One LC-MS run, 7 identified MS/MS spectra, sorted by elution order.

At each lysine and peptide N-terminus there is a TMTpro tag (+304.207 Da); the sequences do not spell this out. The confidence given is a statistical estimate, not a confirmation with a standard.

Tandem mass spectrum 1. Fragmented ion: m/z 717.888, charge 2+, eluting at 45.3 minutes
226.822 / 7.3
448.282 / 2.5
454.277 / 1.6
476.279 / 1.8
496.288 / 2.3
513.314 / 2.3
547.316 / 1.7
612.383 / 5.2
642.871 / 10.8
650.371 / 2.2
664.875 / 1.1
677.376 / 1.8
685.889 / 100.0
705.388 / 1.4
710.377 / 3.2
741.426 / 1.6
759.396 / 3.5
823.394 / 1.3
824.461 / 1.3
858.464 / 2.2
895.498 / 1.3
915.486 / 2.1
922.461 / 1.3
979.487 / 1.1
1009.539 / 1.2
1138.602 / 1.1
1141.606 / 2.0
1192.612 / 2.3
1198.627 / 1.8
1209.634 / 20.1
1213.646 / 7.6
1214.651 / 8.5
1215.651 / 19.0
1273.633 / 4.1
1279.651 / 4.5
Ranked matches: {"GNAM(ox)EVGPLAR": 0.90}
Explained intensity: 57% | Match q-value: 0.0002 | Neutral mass: 1433.761 Da | Stretches of unproven order: G1-N2, P8-R11
What each peak is:
| m/z | ion |
|---|---|
| 513.314 | y5 |
| 612.383 | y6 |
| 741.426 | y7 |
| 476.279 | b2 |
| 547.316 | b3 |
| 823.394 | b5 |
| 922.461 | b6 |
| 979.487 | b7 |
| 496.288 | y5-NH3 |
| 824.461 | y8-CH4SO |
| 895.498 | y9-CH4SO |
| 1009.539 | y10-CH4SO |
| 759.396 | b5-CH4SO |
| 858.464 | b6-CH4SO |
| 915.486 | b7-CH4SO |
| 448.282 | a2 |
| 685.889 | precursor-CH4SO^2 |

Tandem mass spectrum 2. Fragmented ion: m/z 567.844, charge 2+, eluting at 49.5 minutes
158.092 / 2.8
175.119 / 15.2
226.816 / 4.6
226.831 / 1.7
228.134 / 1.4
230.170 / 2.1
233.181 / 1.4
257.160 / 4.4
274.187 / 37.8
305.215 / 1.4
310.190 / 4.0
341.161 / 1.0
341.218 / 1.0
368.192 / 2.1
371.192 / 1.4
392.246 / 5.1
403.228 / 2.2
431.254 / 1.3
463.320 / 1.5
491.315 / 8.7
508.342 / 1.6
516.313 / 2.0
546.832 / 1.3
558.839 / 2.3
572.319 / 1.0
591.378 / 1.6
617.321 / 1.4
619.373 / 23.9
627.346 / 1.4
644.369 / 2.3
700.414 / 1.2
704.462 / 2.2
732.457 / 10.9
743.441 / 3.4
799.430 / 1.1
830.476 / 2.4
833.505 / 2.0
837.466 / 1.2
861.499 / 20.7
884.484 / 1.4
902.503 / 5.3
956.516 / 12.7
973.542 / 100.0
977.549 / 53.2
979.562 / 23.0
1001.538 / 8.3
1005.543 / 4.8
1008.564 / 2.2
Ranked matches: {"SVQIEVR": 0.99}
Explained intensity: 39% | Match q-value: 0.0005 | Neutral mass: 1133.673 Da | Stretches of unproven order: none
What each peak is:
| m/z | ion |
|---|---|
| 175.119 | y1 |
| 274.187 | y2 |
| 403.228 | y3 |
| 516.313 | y4 |
| 644.369 | y5 |
| 743.441 | y6 |
| 392.246 | b1 |
| 491.315 | b2 |
| 619.373 | b3 |
| 732.457 | b4 |
| 861.499 | b5 |
| 158.092 | y1-NH3 |
| 257.160 | y2-NH3 |
| 627.346 | y5-NH3 |
| 463.320 | a2 |
| 591.378 | a3 |
| 704.462 | a4 |
| 833.505 | a5 |
| 558.839 | precursor-H2O^2 |
| 341.218 | internal VQI |
| 371.192 | internal QIE |
| 305.215 | cleaved tag |

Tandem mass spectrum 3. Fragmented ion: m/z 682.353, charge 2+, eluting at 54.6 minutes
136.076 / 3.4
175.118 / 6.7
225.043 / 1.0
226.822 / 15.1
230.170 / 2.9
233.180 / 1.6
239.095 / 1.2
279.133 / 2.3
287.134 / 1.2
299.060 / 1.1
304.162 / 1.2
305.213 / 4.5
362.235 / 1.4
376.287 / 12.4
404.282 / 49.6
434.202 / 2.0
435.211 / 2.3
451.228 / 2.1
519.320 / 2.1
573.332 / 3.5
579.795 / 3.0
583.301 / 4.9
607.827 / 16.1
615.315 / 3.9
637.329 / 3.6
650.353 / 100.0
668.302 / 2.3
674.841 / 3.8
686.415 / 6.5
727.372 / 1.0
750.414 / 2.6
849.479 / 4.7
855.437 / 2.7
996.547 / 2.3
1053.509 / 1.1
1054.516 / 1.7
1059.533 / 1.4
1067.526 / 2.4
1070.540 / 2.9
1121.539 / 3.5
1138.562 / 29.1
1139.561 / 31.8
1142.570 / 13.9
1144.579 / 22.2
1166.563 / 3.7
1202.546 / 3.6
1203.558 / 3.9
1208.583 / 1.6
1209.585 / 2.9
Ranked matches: {"GM(ox)QLYFER": 0.90}
Explained intensity: 37% | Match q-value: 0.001 | Neutral mass: 1362.691 Da | Stretches of unproven order: none
What each peak is:
| m/z | ion |
|---|---|
| 175.118 | y1 |
| 304.162 | y2 |
| 451.228 | y3 |
| 727.372 | y5 |
| 855.437 | y6 |
| 362.235 | b1 |
| 637.329 | b3 |
| 750.414 | b4 |
| 287.134 | y2-NH3 |
| 434.202 | y3-NH3 |
| 573.332 | b3-CH4SO |
| 686.415 | b4-CH4SO |
| 849.479 | b5-CH4SO |
| 996.547 | b6-CH4SO |
| 650.353 | precursor-CH4SO^2 |
| 136.076 | Imm-Y |
| 305.213 | cleaved tag |

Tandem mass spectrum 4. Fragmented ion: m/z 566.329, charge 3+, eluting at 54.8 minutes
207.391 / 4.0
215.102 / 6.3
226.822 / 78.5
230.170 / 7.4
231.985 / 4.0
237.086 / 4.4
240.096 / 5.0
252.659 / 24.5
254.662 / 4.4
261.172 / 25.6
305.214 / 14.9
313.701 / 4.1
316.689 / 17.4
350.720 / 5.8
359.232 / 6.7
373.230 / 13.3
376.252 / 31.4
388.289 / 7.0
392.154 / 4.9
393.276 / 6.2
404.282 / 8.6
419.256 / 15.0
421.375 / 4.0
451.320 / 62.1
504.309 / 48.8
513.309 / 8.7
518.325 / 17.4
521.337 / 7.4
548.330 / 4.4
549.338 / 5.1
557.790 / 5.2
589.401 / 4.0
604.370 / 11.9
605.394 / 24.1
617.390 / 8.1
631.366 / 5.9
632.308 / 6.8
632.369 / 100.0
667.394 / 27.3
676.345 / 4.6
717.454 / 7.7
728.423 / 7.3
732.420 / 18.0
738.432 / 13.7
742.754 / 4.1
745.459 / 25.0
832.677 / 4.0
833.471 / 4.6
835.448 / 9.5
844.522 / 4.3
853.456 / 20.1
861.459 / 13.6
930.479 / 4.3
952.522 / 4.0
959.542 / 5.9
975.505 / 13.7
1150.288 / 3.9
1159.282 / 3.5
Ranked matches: {"AQQIVDATDK": 0.99}
Explained intensity: 49% | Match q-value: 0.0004 | Neutral mass: 1695.965 Da | Stretches of unproven order: T8-D9
What each peak is:
| m/z | ion |
|---|---|
| 451.320 | y1 |
| 667.394 | y3 |
| 738.432 | y4 |
| 853.456 | y5 |
| 952.522 | y6 |
| 376.252 | b1 |
| 504.309 | b2 |
| 632.369 | b3 |
| 745.459 | b4 |
| 844.522 | b5 |
| 959.542 | b6 |
| 548.330 | y2-H2O |
| 835.448 | y5-H2O |
| 728.423 | b4-NH3 |
| 604.370 | a3 |
| 717.454 | a4 |
| 215.102 | internal VD |
| 305.214 | cleaved tag |

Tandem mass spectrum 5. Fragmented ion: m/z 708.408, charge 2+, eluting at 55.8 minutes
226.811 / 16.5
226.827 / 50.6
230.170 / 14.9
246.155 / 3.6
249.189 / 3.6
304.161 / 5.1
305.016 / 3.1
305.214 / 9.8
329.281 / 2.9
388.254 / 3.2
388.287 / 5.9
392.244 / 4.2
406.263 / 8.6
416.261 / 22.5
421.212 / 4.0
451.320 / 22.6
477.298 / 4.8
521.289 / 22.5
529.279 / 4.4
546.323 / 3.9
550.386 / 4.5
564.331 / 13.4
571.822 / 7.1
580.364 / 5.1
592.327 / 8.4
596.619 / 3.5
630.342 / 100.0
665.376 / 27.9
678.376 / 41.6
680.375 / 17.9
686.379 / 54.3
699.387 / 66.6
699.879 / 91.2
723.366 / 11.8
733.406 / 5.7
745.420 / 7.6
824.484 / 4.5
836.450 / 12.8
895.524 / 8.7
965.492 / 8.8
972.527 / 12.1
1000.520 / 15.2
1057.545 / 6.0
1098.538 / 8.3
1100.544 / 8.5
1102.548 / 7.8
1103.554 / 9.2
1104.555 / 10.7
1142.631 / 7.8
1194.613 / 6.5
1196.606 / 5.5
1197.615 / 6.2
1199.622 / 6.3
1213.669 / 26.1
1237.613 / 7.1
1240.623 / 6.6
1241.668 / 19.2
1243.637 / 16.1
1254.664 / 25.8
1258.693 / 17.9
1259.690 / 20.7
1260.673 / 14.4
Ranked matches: {"TDAMLEK": 0.90}
Explained intensity: 14% | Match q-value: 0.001 | Neutral mass: 1414.801 Da | Stretches of unproven order: none
What each peak is:
| m/z | ion |
|---|---|
| 451.320 | y1 |
| 580.364 | y2 |
| 824.484 | y4 |
| 895.524 | y5 |
| 406.263 | b1 |
| 521.289 | b2 |
| 592.327 | b3 |
| 723.366 | b4 |
| 836.450 | b5 |
| 965.492 | b6 |
| 564.331 | a3 |
| 305.214 | cleaved tag |

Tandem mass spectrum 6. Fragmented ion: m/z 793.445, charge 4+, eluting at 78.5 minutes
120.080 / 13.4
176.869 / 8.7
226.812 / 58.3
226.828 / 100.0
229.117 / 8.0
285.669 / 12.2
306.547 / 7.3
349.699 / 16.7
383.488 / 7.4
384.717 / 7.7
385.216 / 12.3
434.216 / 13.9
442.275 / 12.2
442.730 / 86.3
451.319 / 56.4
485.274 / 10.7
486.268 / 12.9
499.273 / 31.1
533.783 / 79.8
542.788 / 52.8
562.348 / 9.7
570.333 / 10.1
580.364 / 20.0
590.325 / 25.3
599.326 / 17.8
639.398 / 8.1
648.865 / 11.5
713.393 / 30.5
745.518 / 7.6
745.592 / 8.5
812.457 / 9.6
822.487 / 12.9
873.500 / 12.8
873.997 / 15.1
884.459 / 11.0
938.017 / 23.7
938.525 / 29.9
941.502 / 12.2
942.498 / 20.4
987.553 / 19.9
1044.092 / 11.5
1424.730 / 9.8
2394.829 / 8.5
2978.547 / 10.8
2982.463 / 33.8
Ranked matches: {"HQQADLSLVEAADKYAELEK": 0.99}
Explained intensity: 64% | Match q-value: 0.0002 | Neutral mass: 3169.751 Da | Stretches of unproven order: A11-A16, E17-L18
What each peak is:
| m/z | ion |
|---|---|
| 451.319 | y1 |
| 580.364 | y2 |
| 822.487 | y4 |
| 873.500 | y10^2 |
| 938.017 | y11^2 |
| 987.553 | y12^2 |
| 1044.092 | y13^2 |
| 442.275 | b1 |
| 570.333 | b2 |
| 285.669 | b2^2 |
| 349.699 | b3^2 |
| 385.216 | b4^2 |
| 884.459 | b5 |
| 442.730 | b5^2 |
| 499.273 | b6^2 |
| 542.788 | b7^2 |
| 599.326 | b8^2 |
| 648.865 | b9^2 |
| 713.393 | b10^2 |
| 562.348 | y2-H2O |
| 434.216 | b5-NH3^2 |
| 533.783 | b7-H2O^2 |
| 590.325 | b8-H2O^2 |
| 229.117 | internal DL |
| 873.997 | y10^2 isotope |
| 938.525 | y11^2 isotope |

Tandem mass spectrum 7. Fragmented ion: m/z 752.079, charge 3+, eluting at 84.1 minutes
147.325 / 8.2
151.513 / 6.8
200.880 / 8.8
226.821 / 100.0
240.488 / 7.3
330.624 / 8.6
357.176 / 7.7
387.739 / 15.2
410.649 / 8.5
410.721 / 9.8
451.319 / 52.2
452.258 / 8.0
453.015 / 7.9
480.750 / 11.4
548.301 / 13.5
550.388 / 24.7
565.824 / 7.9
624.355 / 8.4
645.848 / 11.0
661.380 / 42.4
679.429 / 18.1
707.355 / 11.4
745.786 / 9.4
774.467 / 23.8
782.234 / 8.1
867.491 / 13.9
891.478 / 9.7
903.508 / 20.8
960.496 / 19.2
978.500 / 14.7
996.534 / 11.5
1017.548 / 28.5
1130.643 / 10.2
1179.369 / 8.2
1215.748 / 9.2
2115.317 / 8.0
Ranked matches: {"DQLLENLQEGMEVK": 0.99}
Explained intensity: 45% | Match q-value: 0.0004 | Neutral mass: 2253.215 Da | Stretches of unproven order: D1-Q2, G10-M11
What each peak is:
| m/z | ion |
|---|---|
| 451.319 | y1 |
| 550.388 | y2 |
| 679.429 | y3 |
| 867.491 | y5 |
| 996.534 | y6 |
| 548.301 | b2 |
| 661.380 | b3 |
| 774.467 | b4 |
| 903.508 | b5 |
| 1017.548 | b6 |
| 1130.643 | b7 |
| 357.176 | internal LEN |

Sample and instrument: Cleaved with trypsin. What were the spectra measured on? Orbitrap Fusion Lumos.